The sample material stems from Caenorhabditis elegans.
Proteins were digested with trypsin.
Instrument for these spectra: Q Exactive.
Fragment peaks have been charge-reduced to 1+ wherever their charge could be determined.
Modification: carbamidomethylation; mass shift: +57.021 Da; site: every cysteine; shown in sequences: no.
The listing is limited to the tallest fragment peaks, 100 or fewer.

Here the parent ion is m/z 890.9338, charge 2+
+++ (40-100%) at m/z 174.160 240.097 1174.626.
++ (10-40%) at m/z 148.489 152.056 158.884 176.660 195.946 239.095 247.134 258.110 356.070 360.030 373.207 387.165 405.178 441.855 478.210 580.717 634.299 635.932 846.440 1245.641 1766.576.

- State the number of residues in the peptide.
  Its length is 15 residues.

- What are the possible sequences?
  EQFMATQVIVCTPEK
Estimated confidence: 0.99

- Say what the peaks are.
  b2-H2O = 240.097; b2 = 258.110; y3 = 373.207; b3-H2O = 387.165; b3 = 405.178; int(QFMA) = 478.210; y5 = 634.299; y7 = 846.440; y10 = 1174.626; y11 = 1245.641

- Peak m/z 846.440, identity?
  m/z 846.440 is assigned as y7, that is, the last 7 residues (IVCTPEK), charge 1+.

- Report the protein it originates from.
  U5 small nuclear ribonucleoprotein 200 kDa helicase (snrp-200, Q9U2G0), residues 572 to 586.

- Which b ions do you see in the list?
  b2 and b3.